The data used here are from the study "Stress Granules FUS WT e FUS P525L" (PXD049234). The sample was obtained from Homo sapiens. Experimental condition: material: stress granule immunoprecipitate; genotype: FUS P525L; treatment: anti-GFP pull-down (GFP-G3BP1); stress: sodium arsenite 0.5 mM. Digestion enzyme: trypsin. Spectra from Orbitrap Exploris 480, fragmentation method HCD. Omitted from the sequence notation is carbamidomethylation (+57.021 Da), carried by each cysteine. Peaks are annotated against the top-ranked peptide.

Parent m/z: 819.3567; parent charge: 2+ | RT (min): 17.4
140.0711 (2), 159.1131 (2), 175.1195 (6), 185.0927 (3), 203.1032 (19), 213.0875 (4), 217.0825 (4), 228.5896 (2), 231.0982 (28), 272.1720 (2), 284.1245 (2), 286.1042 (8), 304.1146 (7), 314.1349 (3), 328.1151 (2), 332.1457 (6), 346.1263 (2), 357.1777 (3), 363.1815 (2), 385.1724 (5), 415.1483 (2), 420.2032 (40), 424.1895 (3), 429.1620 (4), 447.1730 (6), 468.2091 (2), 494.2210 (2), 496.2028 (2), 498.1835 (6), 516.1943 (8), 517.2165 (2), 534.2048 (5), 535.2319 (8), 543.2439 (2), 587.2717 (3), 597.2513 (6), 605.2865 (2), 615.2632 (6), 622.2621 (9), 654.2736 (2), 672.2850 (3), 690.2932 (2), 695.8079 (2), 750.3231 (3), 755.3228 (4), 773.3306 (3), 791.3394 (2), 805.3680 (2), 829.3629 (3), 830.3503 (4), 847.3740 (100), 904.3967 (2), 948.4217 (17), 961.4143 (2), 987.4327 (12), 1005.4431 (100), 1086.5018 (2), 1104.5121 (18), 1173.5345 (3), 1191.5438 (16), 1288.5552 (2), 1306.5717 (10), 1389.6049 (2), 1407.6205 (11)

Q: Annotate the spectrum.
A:
m/z 175.1195: y1 +R
m/z 363.1815: y3 +GM
m/z 420.2032: y4 +G
m/z 535.2319: y5 +N[Deamidated]
m/z 622.2621: y6 +S
m/z 750.3231: y7 +Q
m/z 847.3740: y8 +P
m/z 424.1895: y8++
m/z 948.4217: y9 +T
m/z 1005.4431: y10 +G
m/z 1104.5121: y11 +V
m/z 1191.5438: y12 +S
m/z 1306.5717: y13 +D
m/z 1407.6205: y14 +T
m/z 231.0982: b2 +TE
m/z 332.1457: b3 +T
m/z 447.1730: b4 +D
m/z 534.2048: b5 +S
m/z 690.2932: b7 +VG
m/z 791.3394: b8 +T
m/z 829.3629: y8-H2O
m/z 830.3503: y8-NH3
m/z 987.4327: y10-H2O
m/z 494.2210: y10-H2O++
m/z 1086.5018: y11-H2O
m/z 1173.5345: y12-H2O
m/z 587.2717: y12-H2O++
m/z 1288.5552: y13-H2O
m/z 1389.6049: y14-H2O
m/z 213.0875: b2-H2O
m/z 314.1349: b3-H2O
m/z 429.1620: b4-H2O
m/z 516.1943: b5-H2O
m/z 615.2632: b6-H2O
m/z 672.2850: b7-H2O
m/z 773.3306: b8-H2O
m/z 203.1032: a2
m/z 217.0825: TD internal
m/z 286.1042: TDS-H2O internal
m/z 304.1146: TDS internal
m/z 328.1151: ETD-H2O internal
m/z 346.1263: ETD internal

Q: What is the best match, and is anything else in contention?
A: TETDSVGTPQSN[Deamidated]GGMR
Confidence in the match: firm

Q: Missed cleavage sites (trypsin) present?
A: No missed cleavages.

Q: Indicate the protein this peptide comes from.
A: Rac GTPase-activating protein 1 (RACGAP1, Q9H0H5), residues 270 to 285.